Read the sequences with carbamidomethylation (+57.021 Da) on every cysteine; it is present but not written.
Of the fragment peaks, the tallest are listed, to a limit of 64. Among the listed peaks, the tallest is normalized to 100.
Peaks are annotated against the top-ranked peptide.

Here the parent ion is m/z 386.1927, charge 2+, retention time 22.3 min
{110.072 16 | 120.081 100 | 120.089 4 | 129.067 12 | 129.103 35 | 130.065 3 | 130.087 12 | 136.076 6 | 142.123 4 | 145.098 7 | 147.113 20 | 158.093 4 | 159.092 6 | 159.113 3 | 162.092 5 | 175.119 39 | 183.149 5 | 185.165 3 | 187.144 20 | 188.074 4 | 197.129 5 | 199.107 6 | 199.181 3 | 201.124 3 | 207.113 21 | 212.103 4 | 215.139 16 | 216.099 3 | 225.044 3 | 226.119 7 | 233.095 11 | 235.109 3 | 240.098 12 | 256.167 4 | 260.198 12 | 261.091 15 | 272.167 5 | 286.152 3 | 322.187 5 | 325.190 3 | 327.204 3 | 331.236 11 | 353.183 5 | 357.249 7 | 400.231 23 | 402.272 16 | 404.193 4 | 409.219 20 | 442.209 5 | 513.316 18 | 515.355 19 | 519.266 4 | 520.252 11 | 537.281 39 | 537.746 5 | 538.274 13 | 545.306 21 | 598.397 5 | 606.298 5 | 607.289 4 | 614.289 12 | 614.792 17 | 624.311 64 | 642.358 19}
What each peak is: 175.119 [y1 +R], 322.187 [y2 +F], 409.219 [y3 +S], 537.281 [y4 +Q], 624.311 [y5 +S], 235.109 [b2 +FS], 158.093 [y1-NH3], 519.266 [y4-H2O], 520.252 [y4-NH3], 606.298 [y5-H2O], 607.289 [y5-NH3], 207.113 [a2], 216.099 [SQ internal], 120.081 [imm F]
Match: FSQSFR [99%]
Formula: C35H50N10O10
Calculated mass: 770.3711 Da
Precursor mass error: -0.4 ppm
Matched intensity: 40%
Order not shown by the fragments: none

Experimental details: Sample source (organism): Homo sapiens. Peptides were generated by digestion with trypsin. Peptides were fragmented with HCD.